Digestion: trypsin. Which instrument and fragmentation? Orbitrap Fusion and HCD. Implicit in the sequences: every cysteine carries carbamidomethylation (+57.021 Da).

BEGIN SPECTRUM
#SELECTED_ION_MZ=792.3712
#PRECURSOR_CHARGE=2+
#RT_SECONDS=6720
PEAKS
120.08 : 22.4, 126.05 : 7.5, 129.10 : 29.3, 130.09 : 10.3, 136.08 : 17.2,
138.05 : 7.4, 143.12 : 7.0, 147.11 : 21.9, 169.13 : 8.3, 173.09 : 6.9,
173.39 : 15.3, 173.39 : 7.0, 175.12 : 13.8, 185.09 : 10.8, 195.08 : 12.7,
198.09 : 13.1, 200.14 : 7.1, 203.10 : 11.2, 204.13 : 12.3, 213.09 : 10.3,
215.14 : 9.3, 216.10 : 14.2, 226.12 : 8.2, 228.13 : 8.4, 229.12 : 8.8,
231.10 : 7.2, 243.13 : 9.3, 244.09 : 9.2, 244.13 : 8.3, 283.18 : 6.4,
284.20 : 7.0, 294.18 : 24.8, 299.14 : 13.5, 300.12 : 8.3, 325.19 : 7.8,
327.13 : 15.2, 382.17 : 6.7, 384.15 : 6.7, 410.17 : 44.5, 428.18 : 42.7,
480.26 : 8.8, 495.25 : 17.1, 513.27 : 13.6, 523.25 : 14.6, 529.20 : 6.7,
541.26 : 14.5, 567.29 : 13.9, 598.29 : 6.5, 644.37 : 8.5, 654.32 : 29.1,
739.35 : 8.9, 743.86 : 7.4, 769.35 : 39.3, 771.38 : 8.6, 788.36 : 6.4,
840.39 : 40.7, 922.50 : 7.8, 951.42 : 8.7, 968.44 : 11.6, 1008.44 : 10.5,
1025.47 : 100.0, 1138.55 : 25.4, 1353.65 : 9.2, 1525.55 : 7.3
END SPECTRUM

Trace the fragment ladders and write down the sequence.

Charge 2+ and m/z 792.3712 put the neutral mass of the precursor at 1582.728 Da.

y-ion series, C-terminus onward, starting at 19.018 (water plus a proton):
y1 147.11: +128.09 = K
y2 294.18: +147.07 = F
y3 480.26: +186.08 = W
y4 567.29: +87.03 = S
y5 654.32: +87.03 = S
y6 769.35: +115.03 = D
y7 840.39: +71.04 = A
y8 968.44: +128.05 = Q
y9 1025.47: +57.03 = G
y10 1138.55: +113.08 = L/I
y ion 1353.65: +215.10 = a gap consistent with N + T, or Q + S
Between the last y ion and the whole peptide (MH+): 230.09 = a gap consistent with E + T

Reading, N- to C-terminus: (230.09 Da)(215.10 Da)LGQADSSWFK (unresolved stretches are given as masses). Read L as L or I.

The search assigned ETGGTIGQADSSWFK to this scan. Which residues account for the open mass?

The gap of 230.09 is ET, calculated 230.090.
The gap of 215.10 is GGT, calculated 215.091.
Whole peptide: calculated 1582.726 Da, measured 1582.728.

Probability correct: 0.99
Fragment ions: 120.08 (immonium F), 129.10 (y1-H2O), 130.09 (y1-NH3), 147.11 (y1), 198.09 (int(TGG-H2O)), 203.10 (a2), 213.09 (b2-H2O), 215.14 (int(TI)), 216.10 (int(TGG)), 231.10 (b2), 294.18 (y2), 327.13 (b4-H2O), 428.18 (b5-H2O), 480.26 (y3), 541.26 (b6-H2O), 567.29 (y4), 598.29 (b7-H2O), 654.32 (y5), 769.35 (y6), 840.39 (y7), 951.42 (y8-NH3), 968.44 (y8), 1008.44 (y9-NH3), 1025.47 (y9), 1138.55 (y10), 1353.65 (y13)